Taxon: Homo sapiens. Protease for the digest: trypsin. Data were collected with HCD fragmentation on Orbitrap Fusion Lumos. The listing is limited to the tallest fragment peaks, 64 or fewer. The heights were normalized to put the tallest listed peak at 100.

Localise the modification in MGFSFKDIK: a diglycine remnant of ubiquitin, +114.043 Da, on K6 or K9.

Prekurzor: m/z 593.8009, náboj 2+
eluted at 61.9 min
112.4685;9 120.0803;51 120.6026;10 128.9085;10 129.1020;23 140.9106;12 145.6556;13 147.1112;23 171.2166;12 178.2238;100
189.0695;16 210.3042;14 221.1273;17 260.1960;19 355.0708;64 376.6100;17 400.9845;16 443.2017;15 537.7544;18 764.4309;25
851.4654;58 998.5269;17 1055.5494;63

K6 is the site: MGFSFK[+114.0429]DIK. The ion evidence from y1 at 147.1112 and y2 at 260.1960 matches a modified K6 and not a modification on K9.

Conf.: firm
Labelled peaks:
m/z 147.1112: y1 +K
m/z 260.1960: y2 +I
m/z 764.4309: y5 +FK[+114.0429]D
m/z 851.4654: y6 +S
m/z 998.5269: y7 +F
m/z 1055.5494: y8 +G
m/z 189.0695: b2 +MG
m/z 129.1020: y1-H2O
m/z 120.0803: Imm-F